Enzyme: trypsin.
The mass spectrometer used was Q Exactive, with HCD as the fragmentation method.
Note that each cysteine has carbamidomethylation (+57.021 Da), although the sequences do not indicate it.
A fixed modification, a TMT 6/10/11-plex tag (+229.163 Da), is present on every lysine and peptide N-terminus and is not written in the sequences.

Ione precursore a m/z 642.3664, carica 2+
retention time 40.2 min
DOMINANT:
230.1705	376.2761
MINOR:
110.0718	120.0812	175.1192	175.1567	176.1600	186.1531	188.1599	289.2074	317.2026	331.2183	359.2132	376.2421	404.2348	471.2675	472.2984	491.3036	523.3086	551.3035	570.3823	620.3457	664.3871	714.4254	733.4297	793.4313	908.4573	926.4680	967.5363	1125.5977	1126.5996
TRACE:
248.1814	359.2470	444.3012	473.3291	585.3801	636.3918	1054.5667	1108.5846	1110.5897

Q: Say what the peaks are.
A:
* 376.2761 = y1 +K
* 491.3036 = y2 +D
* 620.3457 = y3 +E
* 733.4297 = y4 +L
* 967.5363 = y6 +SF
* 317.2026 = b1 +S
* 404.2348 = b2 +S
* 551.3035 = b3 +F
* 664.3871 = b4 +L
* 793.4313 = b5 +E
* 908.4573 = b6 +D
* 359.2470 = y1-NH3
* 289.2074 = a1
* 376.2421 = a2
* 523.3086 = a3
* 636.3918 = a4
* 120.0812 = imm. F
* 230.1705 = tag ion

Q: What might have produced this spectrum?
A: SSFLEDK
Match confidence: near certain, 99%
Next best: -

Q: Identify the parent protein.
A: Microtubule-associated protein 1A (Map1a, Q9QYR6), residues 1561 to 1567.

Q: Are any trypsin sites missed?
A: There are none.

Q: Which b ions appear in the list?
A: b1, b2, b3, b4, b5 and b6.

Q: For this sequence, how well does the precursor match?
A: The mass error is +0.6 ppm, as the calculated m/z is 642.3660.